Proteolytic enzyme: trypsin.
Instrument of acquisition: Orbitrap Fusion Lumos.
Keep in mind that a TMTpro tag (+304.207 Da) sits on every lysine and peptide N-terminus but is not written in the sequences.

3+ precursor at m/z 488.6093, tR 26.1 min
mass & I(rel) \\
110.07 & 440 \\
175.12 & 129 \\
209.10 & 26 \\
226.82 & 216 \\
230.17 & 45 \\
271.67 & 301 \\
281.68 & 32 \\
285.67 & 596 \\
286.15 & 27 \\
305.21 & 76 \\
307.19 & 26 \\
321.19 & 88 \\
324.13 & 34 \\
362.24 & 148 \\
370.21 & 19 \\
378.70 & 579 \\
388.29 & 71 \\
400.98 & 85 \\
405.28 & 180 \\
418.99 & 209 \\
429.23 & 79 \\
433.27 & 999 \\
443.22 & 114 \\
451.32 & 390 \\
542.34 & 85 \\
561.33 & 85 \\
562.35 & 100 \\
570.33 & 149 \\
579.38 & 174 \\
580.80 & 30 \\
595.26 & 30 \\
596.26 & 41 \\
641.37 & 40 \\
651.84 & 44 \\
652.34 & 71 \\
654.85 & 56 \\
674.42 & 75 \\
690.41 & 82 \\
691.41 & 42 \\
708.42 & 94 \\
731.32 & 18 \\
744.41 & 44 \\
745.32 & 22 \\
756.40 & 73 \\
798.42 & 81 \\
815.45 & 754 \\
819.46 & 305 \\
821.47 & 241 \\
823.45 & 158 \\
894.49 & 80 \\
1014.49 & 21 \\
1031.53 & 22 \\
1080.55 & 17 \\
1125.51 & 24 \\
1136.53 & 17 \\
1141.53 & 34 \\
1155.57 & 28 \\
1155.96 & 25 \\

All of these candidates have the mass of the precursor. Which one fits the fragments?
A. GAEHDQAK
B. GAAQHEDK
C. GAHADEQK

The answer is C. Ion matches (b and y): 4 for A, 4 for B and 14 for C.

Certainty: 99%
Fragment assignments:
mz,ion
110.07,immonium H
209.10,int AH
281.68,y2-NH3²⁺
285.67,b3²⁺
305.21,tag ion
321.19,b4²⁺
324.13,int HAD
362.24,b1
378.70,b5²⁺
405.28,a2
433.27,b2
443.22,b6²⁺
451.32,y1
542.34,a3
562.35,y2-NH3
570.33,b3
579.38,y2
641.37,b4
690.41,y3-H2O
708.42,y3
756.40,b5
823.45,y4
894.49,y5